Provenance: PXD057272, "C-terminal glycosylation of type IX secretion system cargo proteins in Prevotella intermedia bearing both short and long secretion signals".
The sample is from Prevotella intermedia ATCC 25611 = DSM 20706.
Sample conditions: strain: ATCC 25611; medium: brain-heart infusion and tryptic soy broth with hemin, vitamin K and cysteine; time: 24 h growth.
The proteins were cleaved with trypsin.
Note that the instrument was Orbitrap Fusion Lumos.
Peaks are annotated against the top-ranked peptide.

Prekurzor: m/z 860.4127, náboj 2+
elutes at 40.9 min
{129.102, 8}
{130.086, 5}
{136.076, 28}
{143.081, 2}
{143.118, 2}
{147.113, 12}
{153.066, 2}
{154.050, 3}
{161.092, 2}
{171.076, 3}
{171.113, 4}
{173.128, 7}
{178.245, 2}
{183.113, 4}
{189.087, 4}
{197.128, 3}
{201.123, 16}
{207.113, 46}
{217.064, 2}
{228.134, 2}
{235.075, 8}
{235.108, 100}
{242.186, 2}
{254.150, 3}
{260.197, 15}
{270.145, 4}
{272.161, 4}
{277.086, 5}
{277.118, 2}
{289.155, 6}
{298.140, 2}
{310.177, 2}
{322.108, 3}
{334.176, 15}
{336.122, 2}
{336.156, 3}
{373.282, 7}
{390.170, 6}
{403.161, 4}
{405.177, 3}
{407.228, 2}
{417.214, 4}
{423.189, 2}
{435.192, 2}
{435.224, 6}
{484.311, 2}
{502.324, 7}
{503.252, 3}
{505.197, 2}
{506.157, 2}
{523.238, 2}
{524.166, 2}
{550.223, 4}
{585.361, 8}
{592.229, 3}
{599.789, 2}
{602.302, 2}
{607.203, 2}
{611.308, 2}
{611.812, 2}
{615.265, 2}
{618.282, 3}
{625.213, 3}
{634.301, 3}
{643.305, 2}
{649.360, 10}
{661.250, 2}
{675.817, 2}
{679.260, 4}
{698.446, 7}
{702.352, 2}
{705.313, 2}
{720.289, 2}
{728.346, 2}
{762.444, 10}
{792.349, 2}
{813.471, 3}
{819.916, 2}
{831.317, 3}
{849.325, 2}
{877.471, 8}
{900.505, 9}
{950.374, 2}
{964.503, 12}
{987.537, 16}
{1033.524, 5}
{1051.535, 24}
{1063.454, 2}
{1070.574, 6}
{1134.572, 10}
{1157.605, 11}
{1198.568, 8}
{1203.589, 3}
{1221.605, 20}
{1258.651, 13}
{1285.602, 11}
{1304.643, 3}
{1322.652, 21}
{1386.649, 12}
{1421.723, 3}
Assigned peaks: y1-H2O = 129.102; y1-NH3 = 130.086; immonium Y = 136.076; internal AV-CO = 143.118; y1 = 147.113; internal TS-CO = 161.092; internal TS-H2O = 171.076; internal AV = 171.113; internal VT-CO = 173.128; internal VT-H2O = 183.113; internal TS = 189.087; internal VT = 201.123; a2 = 207.113; internal SM(ox)-H2O = 217.064; internal SM(ox) = 235.075; b2 = 235.108; y2-H2O = 242.186; internal AVT-H2O = 254.150; y2 = 260.197; internal AVT = 272.161; internal M(ox)E = 277.086; internal SM(ox)S = 322.108; b3 = 334.176; internal TSM(ox) = 336.122; y3 = 373.282; internal IM(ox)E = 390.170; a4 = 407.228; b4-H2O = 417.214; internal VTSM(ox) = 435.192; b4 = 435.224; y4-H2O = 484.311; y4 = 502.324; internal IM(ox)EI = 503.252; internal DIM(ox)E = 505.197; y5-CH4SO = 585.361; y10++ = 599.789; y11-CH4SO++ = 611.308; y11-CH4SO++ M+1 = 611.812; y11-H2O++ = 634.301; y11++ = 643.305; y5 = 649.360; y6-CH4SO = 698.446; y6 = 762.444; y7-CH4SO = 813.471; y7 = 877.471; y8-CH4SO = 900.505; y8 = 964.503; y9-CH4SO = 987.537; y9-H2O = 1033.524; y9 = 1051.535; y10-CH4SO = 1134.572; y10 = 1198.568; y11-CH4SO = 1221.605; y11 = 1285.602; y12-CH4SO = 1322.652; y12 = 1386.649; y13-CH4SO = 1421.723
Proposed sequence: YAVTSM(ox)SSDIM(ox)EILK, 0.99
Molecular formula: C73H122N16O27S2; Calculated monoisotopic mass: 1718.8107 Da; Precursor error: +0.1 ppm; Share of listed intensity explained: 81%; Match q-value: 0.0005; Source protein: Beta-ketoacyl-[acyl-carrier-protein] synthase III (fabH, A0A2G9IGV1); Position in protein: 228-242; Precursor neutral mass: 1718.811 Da